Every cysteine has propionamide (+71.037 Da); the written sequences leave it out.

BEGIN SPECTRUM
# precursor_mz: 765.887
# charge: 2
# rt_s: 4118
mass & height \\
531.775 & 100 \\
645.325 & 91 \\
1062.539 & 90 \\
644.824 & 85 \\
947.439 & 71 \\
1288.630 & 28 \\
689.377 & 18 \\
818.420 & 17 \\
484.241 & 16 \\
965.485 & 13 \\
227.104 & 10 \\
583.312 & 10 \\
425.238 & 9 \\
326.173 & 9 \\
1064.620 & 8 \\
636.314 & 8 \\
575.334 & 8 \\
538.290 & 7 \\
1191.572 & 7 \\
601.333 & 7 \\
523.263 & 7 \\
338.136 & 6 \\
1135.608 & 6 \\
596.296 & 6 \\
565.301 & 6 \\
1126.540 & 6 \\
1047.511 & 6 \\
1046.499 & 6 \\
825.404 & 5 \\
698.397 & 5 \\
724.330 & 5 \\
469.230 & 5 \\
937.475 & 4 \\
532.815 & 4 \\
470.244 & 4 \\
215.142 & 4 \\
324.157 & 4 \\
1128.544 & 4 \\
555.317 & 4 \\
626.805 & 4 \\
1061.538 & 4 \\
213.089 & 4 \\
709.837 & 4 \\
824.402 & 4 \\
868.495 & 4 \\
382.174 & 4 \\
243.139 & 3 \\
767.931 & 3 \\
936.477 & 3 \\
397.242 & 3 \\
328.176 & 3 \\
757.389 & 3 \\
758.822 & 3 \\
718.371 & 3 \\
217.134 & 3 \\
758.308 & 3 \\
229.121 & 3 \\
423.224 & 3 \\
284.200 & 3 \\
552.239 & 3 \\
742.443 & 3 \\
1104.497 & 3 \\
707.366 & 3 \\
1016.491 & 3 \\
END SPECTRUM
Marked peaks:
215.142: a2
227.104: internal-EP
324.157: internal-PEP
469.230: b4
523.263: y8-NH3^2
531.775: y8^2
575.334: y4
596.296: y9^2
636.314: y10-NH3^2
644.824: y10^2
645.325: y10^2+i
689.377: y5
818.420: y6
965.485: y7
1062.539: y8
1288.630: y10
Potential peptides:
#1 IEPEPFENCLLR (0.99)
Mods: only the fixed ones
Calculated monoisotopic mass: 1529.7548 Da
Share of listed intensity explained: 63%
Backbone bonds with an ion: 7 of 11
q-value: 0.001
Protein match: Glutathione synthetase (GSS, P48637)
Taxon: Homo sapiens
Measured neutral mass: 1529.759 Da

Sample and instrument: Organism of origin: Homo sapiens. Sample details: material: cerebral cortex; clinical group: chronic traumatic encephalopathy; extract: sarkosyl-insoluble fraction. Digest: trypsin. Data acquired on timsTOF Pro.